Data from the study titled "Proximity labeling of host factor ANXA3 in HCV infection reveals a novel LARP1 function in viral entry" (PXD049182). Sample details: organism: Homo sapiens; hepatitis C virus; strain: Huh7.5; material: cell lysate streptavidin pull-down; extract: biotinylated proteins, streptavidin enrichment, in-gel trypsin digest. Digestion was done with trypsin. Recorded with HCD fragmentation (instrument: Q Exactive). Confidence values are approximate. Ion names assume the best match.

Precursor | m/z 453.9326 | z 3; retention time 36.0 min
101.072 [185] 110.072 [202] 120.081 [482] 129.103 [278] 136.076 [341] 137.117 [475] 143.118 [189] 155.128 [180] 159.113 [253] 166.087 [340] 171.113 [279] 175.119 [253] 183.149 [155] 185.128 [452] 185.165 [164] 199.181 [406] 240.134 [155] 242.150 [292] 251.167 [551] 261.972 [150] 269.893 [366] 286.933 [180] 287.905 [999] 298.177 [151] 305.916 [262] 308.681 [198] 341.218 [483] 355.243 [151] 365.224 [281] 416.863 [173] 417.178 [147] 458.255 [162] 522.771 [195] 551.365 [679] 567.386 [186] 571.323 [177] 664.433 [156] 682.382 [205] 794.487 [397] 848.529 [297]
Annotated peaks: {"185.128": "y1 +R(+10.01)", "242.150": "y2 +G", "341.218": "y3 +V", "171.113": "y3++", "567.386": "y5 +LL", "664.433": "y6 +P", "848.529": "y8 +PS"}
Peptide matches:
* VM(+15.99)EK(+8.01)PSPLLVGR(+10.01): 99%
Modifications: oxidation on M2, a heavy SILAC label on K4 and a heavy SILAC label on R12
Calculated monoisotopic mass: 1358.7711 Da
Precursor error: +3.6 ppm
Bond coverage: 6 of 11
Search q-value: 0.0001
Measured neutral mass: 1358.776 Da
Order not fixed by the main ion series: V1-K4, P5-S6